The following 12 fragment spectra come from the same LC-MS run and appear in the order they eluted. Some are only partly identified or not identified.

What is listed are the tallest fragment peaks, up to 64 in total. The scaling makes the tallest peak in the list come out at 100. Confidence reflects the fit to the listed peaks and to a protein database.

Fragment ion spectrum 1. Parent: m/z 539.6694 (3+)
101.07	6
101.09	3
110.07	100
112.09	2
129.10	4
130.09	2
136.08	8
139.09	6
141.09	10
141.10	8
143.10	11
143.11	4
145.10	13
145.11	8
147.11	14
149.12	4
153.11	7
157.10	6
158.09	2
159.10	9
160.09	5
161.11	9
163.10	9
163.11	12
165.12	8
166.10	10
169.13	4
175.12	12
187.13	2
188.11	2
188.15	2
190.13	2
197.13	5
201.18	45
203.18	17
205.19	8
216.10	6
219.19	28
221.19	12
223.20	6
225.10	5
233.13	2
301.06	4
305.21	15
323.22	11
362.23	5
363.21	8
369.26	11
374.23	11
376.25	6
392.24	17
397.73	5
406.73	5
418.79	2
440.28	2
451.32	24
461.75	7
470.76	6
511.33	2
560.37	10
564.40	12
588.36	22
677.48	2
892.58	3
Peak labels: 451.32 y1, 564.40 y2, 677.48 y3, 892.58 y5, 392.24 b1, 588.36 b3, 363.21 b4²⁺, 406.73 b5²⁺, 470.76 b6²⁺, 397.73 b5-H2O²⁺, 461.75 b6-H2O²⁺, 560.37 a3, 101.07 imm. Q, 110.07 imm. H, 305.21 tag ion
Sequences that fit:
- [+304.2054]-SPVHSQILK[+304.2054] | high
Elemental formula: C59[13C]14H125N19[15N]2O19
Calculated monoisotopic mass: 1615.9871 Da
Mass error: -0.5 ppm
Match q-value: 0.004

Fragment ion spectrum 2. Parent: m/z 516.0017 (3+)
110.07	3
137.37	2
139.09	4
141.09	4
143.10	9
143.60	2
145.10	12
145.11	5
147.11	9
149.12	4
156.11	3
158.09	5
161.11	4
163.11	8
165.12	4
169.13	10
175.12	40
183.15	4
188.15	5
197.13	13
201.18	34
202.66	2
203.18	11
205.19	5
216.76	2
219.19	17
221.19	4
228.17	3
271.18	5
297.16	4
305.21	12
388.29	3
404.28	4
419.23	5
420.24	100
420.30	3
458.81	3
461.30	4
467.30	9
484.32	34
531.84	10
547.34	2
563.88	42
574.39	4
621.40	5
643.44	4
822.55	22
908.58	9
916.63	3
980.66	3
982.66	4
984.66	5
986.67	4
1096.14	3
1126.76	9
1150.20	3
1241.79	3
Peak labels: 175.12 y1, 484.32 y4, 916.63 y5, 458.81 y5²⁺, 1126.76 y7, 563.88 y7²⁺, 420.24 b1, 531.84 b4²⁺, 158.09 y1-NH3, 271.18 y2-NH3, 467.30 y4-NH3, 169.13 PV-CO internal, 197.13 PV internal
Sequences that fit:
- [+304.2054]-DPIK[+304.2054]PVLR | medium

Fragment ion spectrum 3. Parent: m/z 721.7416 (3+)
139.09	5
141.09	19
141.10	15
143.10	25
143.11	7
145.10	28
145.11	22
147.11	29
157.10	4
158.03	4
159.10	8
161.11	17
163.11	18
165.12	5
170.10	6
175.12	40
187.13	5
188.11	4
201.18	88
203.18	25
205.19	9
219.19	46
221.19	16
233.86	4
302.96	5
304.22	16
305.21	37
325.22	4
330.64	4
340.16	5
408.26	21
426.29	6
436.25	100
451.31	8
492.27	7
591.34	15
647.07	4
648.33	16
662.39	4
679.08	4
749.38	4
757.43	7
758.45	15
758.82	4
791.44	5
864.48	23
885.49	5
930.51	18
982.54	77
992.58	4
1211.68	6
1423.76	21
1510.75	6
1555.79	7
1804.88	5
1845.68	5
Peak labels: 175.12 y1, 757.43 y6, 885.49 y7, 982.54 y8, 758.45 y10²⁺, 864.48 y12²⁺, 436.25 b1, 648.33 b3, 749.38 b4, 591.34 b5²⁺, 408.26 a1, 340.16 PQN internal
Sequences that fit:
- [+304.2054]-MPDTK[+304.2054]PQNQNILR | fairly high
Elemental formula: C79[13C]14H159N27[15N]2O27S
Calculated monoisotopic mass: 2162.2091 Da
Mass error: -2.8 ppm
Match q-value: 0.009

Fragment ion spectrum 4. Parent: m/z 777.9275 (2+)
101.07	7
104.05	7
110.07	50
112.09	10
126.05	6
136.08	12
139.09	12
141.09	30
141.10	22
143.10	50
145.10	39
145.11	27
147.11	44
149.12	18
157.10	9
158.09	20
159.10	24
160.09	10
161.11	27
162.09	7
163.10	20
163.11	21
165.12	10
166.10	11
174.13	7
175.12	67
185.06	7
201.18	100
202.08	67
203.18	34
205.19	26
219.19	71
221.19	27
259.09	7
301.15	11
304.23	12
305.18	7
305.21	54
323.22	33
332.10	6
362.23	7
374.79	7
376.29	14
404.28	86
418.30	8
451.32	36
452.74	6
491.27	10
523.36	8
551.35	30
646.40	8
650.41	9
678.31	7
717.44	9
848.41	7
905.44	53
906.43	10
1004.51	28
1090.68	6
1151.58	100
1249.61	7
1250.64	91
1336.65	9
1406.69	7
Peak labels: 175.12 y1, 678.31 y6, 848.41 y8, 905.44 y9, 1004.51 y10, 1151.58 y11, 404.28 b1, 551.35 b2, 650.41 b3, 158.09 y1-NH3, 376.29 a1, 523.36 a2, 101.07 imm. Q, 112.09 imm. R-NH3
Sequences that fit:
- [+304.2054]-VFVGGLSQNSSR | medium

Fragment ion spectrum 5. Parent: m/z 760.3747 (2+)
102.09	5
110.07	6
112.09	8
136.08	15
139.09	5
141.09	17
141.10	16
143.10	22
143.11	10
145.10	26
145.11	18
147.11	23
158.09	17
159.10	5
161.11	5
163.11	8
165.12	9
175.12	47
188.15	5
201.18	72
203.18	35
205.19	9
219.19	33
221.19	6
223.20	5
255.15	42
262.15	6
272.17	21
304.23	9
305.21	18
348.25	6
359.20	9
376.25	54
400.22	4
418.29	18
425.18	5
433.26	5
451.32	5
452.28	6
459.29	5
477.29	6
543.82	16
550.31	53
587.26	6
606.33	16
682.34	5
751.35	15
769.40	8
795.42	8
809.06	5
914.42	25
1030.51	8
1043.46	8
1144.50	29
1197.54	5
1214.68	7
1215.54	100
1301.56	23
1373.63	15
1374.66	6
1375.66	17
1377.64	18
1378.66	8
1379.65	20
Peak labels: 175.12 y1, 272.17 y2, 359.20 y3, 751.35 y6, 914.42 y7, 1043.46 y8, 1144.50 y9, 376.25 b1, 477.29 b2, 606.33 b3, 769.40 b4, 1030.51 b6, 158.09 y1-NH3, 255.15 y2-NH3, 587.26 y5-NH3, 459.29 b2-H2O, 348.25 a1, 425.18 YFN internal, 112.09 imm. R-NH3, 136.08 imm. Y
Sequences that fit:
- [+304.2054]-ATEYFNMSPR | fairly high
Elemental formula: C60[13C]7H102N17[15N]O20S
Calculated monoisotopic mass: 1518.7444 Da
Mass error: -6.3 ppm
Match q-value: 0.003

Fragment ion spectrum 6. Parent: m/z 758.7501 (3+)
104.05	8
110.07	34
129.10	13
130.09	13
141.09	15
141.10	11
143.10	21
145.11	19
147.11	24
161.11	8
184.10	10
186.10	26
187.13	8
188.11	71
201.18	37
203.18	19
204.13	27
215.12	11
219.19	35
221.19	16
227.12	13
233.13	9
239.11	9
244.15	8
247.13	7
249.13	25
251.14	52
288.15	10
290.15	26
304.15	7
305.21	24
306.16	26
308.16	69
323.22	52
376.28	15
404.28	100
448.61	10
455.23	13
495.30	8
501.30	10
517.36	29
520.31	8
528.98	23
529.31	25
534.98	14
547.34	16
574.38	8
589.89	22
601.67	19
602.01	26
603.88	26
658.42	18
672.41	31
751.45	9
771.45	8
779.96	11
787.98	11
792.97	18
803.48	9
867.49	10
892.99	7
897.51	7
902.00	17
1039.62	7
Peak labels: no assignments
Sequences that fit: unassigned

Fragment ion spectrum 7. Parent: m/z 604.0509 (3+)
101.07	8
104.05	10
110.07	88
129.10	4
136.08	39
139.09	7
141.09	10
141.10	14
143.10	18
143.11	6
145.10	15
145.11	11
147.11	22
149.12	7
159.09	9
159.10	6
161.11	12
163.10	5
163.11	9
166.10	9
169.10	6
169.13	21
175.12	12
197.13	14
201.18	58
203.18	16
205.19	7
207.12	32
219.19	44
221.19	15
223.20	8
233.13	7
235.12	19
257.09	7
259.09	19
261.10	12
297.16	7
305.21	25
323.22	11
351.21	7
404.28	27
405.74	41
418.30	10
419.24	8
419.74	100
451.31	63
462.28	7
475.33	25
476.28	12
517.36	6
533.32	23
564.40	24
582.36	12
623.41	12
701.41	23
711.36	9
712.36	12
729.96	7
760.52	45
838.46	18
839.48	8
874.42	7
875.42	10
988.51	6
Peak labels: 451.31 y1, 564.40 y2, 760.52 y4, 533.32 b2, 701.41 b4, 419.74 b5²⁺, 476.28 b6²⁺, 419.24 LAPH internal, 110.07 imm. H, 305.21 tag ion
Sequences that fit:
- [+304.2054]-DLAPHLVPVLK[+304.2054] | fairly high
Elemental formula: C71[13C]14H144N20[15N]2O20
Calculated monoisotopic mass: 1809.1338 Da
Mass error: -1.6 ppm
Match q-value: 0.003

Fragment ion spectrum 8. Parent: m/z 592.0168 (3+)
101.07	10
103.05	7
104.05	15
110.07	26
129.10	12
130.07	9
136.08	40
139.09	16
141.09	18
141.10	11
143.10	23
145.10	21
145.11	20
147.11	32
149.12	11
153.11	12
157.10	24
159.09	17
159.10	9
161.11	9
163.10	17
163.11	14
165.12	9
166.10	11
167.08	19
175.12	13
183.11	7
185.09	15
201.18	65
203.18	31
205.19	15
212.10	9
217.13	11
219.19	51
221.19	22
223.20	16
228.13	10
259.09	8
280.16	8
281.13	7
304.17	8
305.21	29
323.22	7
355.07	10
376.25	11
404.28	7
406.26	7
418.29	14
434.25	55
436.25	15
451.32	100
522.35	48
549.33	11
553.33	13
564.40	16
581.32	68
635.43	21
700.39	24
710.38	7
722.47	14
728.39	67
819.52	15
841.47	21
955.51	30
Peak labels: 451.32 y1, 522.35 y2, 635.43 y3, 722.47 y4, 819.52 y5, 434.25 b1, 581.32 b2, 728.39 b3, 841.47 b4, 955.51 b5, 710.38 b3-H2O, 406.26 a1, 553.33 a2, 700.39 a3, 305.21 tag ion
Sequences that fit:
- [+304.2054]-EFFLNPSLAK[+304.2054] | high
Elemental formula: C70[13C]14H132N18[15N]2O21
Calculated monoisotopic mass: 1773.0286 Da
Mass error: -0.0 ppm
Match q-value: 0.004

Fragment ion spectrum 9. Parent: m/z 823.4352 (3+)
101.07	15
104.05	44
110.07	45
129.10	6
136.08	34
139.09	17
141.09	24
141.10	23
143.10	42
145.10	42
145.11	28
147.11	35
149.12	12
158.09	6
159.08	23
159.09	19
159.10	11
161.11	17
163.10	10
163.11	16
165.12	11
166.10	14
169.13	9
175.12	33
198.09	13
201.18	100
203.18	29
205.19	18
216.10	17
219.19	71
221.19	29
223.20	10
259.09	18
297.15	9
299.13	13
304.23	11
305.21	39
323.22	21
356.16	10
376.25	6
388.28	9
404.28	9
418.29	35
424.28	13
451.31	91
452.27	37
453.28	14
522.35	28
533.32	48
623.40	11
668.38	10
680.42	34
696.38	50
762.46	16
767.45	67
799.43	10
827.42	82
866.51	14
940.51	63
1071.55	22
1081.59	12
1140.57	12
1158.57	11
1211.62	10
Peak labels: 451.31 y1, 522.35 y2, 623.40 y3, 680.42 y4, 767.45 y5, 866.51 y6, 418.29 b1, 533.32 b2, 696.38 b3, 827.42 b4, 940.51 b5, 1071.55 b6, 1158.57 b7, 1140.57 b7-H2O, 1211.62 b8-H2O, 668.38 a3, 799.43 a4, 159.08 SA internal, 198.09 SAG-H2O internal, 216.10 SAG internal, 104.05 imm. M, 136.08 imm. Y, 305.21 tag ion
Sequences that fit:
- [+304.2054]-LDYMIMSAGTGGTVSGTAK[+304.2054] | high
Elemental formula: C92[13C]14H178N26[15N]2O34S2
Calculated monoisotopic mass: 2467.2912 Da
Mass error: -3.0 ppm
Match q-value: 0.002

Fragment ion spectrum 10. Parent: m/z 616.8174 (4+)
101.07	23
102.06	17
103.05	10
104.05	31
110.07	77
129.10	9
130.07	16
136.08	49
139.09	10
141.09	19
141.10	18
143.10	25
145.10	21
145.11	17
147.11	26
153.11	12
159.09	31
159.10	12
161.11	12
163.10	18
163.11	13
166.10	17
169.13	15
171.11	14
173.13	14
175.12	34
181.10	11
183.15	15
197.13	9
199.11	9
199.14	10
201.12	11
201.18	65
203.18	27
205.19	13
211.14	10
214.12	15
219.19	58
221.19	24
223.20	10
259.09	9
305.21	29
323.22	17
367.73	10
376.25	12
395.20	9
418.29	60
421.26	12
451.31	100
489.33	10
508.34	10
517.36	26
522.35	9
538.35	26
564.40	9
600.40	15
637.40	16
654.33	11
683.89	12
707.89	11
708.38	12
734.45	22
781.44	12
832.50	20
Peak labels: no assignments
Sequences that fit: unassigned

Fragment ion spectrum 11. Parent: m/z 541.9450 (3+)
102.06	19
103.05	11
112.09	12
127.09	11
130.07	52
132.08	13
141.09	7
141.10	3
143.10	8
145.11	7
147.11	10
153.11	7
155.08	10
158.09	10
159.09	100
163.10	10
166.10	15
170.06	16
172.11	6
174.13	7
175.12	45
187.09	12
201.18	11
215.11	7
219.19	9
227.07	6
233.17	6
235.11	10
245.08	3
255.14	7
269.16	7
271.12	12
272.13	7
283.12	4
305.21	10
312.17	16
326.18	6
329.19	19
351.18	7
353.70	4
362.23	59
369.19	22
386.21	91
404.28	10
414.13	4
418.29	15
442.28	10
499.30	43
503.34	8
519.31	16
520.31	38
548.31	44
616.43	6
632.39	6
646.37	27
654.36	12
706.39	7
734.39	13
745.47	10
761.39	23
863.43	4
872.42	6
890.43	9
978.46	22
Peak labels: 175.12 y1, 329.19 y3, 386.21 y4, 499.30 y5, 646.37 y6, 761.39 y7, 890.43 y8, 362.23 b1, 548.31 b2, 734.39 b3, 863.43 b4, 978.46 b5, 158.09 y1-NH3, 215.11 y2-NH3, 312.17 y3-NH3, 369.19 y4-NH3, 872.42 y8-H2O, 520.31 a2, 706.39 a3, 127.09 GP-CO internal, 155.08 GP internal, 227.07 ED-H2O internal, 245.08 ED internal, 102.06 imm. E, 112.09 imm. R-NH3, 159.09 imm. W, 305.21 tag ion
Sequences that fit:
- [+304.2054]-GWWEDFIGPGR | high
Elemental formula: C70[13C]7H106N19[15N]O19
Calculated monoisotopic mass: 1622.8148 Da
Mass error: -1.0 ppm
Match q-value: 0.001

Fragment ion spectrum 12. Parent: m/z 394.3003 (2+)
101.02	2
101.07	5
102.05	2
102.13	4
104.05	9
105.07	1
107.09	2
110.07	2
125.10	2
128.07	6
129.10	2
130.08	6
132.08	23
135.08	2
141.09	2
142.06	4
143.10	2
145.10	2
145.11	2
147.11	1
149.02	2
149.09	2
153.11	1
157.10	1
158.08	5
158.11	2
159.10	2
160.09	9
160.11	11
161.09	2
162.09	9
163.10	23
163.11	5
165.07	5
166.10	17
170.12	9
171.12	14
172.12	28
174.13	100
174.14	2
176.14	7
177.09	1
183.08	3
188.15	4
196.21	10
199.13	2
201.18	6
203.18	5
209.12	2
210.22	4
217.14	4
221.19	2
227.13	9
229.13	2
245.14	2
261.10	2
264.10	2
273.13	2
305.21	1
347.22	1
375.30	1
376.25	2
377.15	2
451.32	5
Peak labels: no assignments
Sequences that fit: no peptide assigned

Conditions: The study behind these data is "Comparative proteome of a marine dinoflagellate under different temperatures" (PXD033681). The origin of the sample is Prorocentrum donghaiense. Sample details: material: cells; medium: K medium in filtered seawater (30 psu); itraq mix: 19, 22, 25 and 28 °C, two biological replicates each. The sample was digested using trypsin. Peptides were fragmented with HCD and the spectra were recorded on Q Exactive.